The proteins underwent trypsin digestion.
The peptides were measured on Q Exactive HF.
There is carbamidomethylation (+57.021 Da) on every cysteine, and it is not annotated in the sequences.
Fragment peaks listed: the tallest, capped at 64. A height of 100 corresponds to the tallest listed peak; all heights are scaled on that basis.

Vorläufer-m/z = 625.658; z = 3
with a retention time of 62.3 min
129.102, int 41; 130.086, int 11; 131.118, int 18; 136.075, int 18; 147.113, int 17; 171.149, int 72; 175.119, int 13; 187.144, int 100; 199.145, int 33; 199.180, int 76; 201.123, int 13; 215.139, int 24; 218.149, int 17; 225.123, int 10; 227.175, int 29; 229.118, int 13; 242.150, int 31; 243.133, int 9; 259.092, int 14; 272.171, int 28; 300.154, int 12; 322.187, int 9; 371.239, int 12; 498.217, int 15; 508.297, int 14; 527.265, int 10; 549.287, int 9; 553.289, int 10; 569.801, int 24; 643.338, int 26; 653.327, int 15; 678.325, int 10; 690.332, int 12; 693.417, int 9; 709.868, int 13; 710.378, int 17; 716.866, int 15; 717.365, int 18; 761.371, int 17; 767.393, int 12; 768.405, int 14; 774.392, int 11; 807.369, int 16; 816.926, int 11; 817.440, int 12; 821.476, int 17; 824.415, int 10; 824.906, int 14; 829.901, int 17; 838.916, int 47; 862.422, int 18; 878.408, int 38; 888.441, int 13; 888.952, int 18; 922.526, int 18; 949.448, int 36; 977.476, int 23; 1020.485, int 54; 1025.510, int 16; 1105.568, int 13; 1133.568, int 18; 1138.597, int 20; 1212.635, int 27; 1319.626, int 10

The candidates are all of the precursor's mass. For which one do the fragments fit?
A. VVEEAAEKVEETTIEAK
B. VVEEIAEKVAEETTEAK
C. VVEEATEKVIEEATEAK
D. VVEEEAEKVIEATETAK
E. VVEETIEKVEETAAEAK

It is B, VVEEIAEKVAEETTEAK.

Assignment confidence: very strong
Assignments: 129.10: y1-H2O+, 130.09: y1-NH3+, 147.11: y1+, 171.15: a2+, 199.15: b2+, 201.12: y2-NH3+, 218.15: y2+, 300.15: internal VAE, 549.29: y5+, 553.29: y10++, 653.33: y12++, 678.33: y6+, 709.87: y13++, 774.39: y14++, 807.37: y7+, 829.90: y15-H2O++, 838.92: y15++, 878.41: y8+, 888.44: y16++, 977.48: y9+, 1105.57: y10+